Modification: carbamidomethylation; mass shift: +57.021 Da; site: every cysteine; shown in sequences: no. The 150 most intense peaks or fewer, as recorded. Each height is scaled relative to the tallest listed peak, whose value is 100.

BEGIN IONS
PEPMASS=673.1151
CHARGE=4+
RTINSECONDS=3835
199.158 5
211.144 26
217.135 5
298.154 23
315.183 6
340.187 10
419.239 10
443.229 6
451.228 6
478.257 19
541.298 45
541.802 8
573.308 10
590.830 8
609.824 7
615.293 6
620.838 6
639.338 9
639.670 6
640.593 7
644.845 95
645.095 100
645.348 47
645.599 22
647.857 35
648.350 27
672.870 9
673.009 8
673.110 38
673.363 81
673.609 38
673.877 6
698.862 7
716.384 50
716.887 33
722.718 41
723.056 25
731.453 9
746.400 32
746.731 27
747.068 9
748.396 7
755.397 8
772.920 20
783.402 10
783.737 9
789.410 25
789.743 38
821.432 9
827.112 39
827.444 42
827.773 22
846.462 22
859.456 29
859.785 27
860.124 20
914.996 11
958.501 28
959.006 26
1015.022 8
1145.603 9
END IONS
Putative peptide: LPLEAHISHFIHNVPFPSPQRPR [0.99]
Mods: none
Chemical formula: C125H189N37O30
Explained intensity: 75%
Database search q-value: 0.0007
Protein: DENN domain-containing protein 4B (Dennd4b, Q3U1Y4)
Protein positions: 348-370
Organism: Mus musculus
Precursor neutral mass: 2688.431 Da
Residues the ladder does not order: H6-I7, P15-F16, P17-R23
Fragment assignments: 211.144 b2 | 340.187 int. PLE | 419.239 y7^2 | 451.228 int. LEAH | 541.298 y9^2 | 541.802 y9^2+i | 573.308 b10^2 | 590.830 y10^2 | 620.838 b11-H2O^2 | 639.338 y16^3 | 639.670 y16^3+i | 644.845 y22^4 | 645.095 y22^4+i | 645.348 y22^4+2i | 645.599 y22^4+3i | 647.857 y11^2 | 716.384 y12^2 | 716.887 y12^2+i | 722.718 y18^3 | 723.056 y18^3+i | 746.400 y19^3 | 746.731 y19^3+i | 747.068 y19^3+2i | 755.397 b13^2 | 772.920 y13^2 | 789.410 y20^3 | 789.743 y20^3+i | 827.112 y21^3 | 827.444 y21^3+i | 827.773 y21^3+2i | 846.462 y14^2 | 859.456 y22^3 | 859.785 y22^3+i | 860.124 y22^3+2i | 914.996 y15^2 | 958.501 y16^2 | 959.006 y16^2+i | 1145.603 b10

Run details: Organism of origin: Mus musculus. Urea lysis, DTT reduction, iodoacetamide alkylation, trypsin digestion, C18 desalting, K-ε-GG antibody enrichment (PTMScan); nanoLC on 30 cm C18 column, Q Exactive Plus data-dependent top 10, positive mode. Digested with trypsin. Precursors were fragmented using HCD.